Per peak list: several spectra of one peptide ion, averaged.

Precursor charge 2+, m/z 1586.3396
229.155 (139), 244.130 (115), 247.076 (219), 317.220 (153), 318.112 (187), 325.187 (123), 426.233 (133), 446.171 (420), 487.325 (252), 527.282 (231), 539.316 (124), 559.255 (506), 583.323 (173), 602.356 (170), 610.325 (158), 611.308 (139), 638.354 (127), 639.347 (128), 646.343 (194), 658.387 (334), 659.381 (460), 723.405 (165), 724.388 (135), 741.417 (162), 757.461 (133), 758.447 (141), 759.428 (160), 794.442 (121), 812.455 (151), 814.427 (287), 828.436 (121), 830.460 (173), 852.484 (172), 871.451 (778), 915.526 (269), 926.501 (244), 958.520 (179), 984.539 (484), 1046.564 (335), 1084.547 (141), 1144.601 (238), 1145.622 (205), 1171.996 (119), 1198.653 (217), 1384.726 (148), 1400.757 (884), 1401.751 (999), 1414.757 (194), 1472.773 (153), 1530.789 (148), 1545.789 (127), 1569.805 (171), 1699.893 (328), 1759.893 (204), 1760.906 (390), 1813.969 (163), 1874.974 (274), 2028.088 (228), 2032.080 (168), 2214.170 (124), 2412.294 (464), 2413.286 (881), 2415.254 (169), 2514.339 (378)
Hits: {"TTTTQLLAQWSQLLGEPSAVMGTVGNGLLGK": "fairly high, 90%"}
PTMs: none; Residues whose order the peaks leave open: T1-L6, S11-L13, L14-E16, P17-A19, G22-T23, G25-N26, G27-L28, L29-K31
Marked peaks:
317.220: y(3)
487.325: y(5)
646.343: b(6)
658.387: y(7)
741.417: b(7)-H2O
757.461: y(8)
759.428: b(7)
812.455: b(8)-H2O
830.460: b(8)
915.526: y(10)
958.520: b(9)
1046.564: y(11)
1144.601: b(10)
1145.622: y(12)
1198.653: y(13)-H2O
1400.757: y(15)
1401.751: y(15) 13C
1472.773: b(13)
1569.805: y(17)-NH3
1699.893: y(18)
2028.088: y(21)
2214.170: y(22)
2413.286: y(24)
2415.254: b(23)
2514.339: b(24)

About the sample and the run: Species of origin: Escherichia coli. The technique used to fragment the peptides was HCD.